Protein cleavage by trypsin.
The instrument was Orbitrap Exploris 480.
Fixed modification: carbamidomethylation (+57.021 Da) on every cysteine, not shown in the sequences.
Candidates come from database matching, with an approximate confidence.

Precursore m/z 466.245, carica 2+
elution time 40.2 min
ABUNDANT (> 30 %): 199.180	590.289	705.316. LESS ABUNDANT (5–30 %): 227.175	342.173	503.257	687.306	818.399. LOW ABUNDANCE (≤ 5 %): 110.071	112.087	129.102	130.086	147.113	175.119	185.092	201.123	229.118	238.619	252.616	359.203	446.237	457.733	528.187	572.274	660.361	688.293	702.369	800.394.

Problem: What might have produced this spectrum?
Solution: LLDSGSPSR (0.99)

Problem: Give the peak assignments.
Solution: 112.09 is imm(R-17) | 175.12 is y1 | 185.09 is int SP | 199.18 is a2 | 201.12 is int LD-28 | 227.18 is b2 | 229.12 is int LD | 359.20 is y3 | 446.24 is y4 | 457.73 is parent-17(2+) | 503.26 is y5 | 572.27 is y6-18 | 590.29 is y6 | 687.31 is y7-18 | 688.29 is y7-17 | 705.32 is y7 | 800.39 is y8-18 | 818.40 is y8

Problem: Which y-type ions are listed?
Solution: y1, y3, y4, y5, y6, y7 and y8.